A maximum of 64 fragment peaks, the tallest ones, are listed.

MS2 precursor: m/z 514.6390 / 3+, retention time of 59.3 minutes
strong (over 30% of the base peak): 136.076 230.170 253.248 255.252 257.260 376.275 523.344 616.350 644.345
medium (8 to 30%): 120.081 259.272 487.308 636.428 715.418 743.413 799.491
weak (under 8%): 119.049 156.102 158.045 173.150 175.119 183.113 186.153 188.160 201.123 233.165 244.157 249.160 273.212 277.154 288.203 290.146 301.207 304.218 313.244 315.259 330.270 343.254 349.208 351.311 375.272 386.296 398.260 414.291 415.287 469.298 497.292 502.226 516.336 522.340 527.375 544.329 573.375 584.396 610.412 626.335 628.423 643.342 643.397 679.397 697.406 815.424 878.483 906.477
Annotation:
376.275: y1
523.344: y2
636.428: y3
799.491: y4
644.345: b3
743.413: b4
906.477: b5
497.292: b2-H2O
626.335: b3-H2O
487.308: a2
616.350: a3
715.418: a4
878.483: a5
249.160: int YL-CO
277.154: int YL
120.081: imm(F)
136.076: imm(Y)
230.170: cleaved tag
Top hit: (tmt)-GK(succ)EVYLFK(tmt) - 30% / something unlisted - 70%
Observed mass: 1540.895 Da

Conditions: organism=Lathyrus oleraceus subsp. oleraceus. Conditions of this sample: material: seed protein isolate. Protease for the digest: trypsin. Spectrometer: Q Exactive.